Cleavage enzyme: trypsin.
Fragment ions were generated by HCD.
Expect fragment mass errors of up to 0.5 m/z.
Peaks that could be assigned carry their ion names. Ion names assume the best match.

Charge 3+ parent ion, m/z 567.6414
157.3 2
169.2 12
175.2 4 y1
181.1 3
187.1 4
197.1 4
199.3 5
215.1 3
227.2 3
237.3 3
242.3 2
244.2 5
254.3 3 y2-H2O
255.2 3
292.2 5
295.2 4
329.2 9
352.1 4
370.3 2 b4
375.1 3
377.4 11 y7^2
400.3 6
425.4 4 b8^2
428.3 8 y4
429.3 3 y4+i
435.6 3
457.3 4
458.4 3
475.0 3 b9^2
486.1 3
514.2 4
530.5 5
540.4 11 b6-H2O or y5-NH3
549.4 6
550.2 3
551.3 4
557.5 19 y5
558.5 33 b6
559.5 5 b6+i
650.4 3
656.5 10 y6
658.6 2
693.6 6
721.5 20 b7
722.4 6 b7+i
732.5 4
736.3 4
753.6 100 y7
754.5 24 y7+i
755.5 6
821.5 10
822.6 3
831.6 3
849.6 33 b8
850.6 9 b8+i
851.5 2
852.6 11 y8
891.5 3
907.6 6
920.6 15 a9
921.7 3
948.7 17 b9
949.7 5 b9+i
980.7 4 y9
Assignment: RVGGSTYQVPVEVGPR
Assignment confidence: 99%
PTMs: none
Theoretical neutral mass: 1699.9006 Da
Precursor error: +1.1 ppm
Intensity explained: 68%
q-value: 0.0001
Neutral mass: 1699.902 Da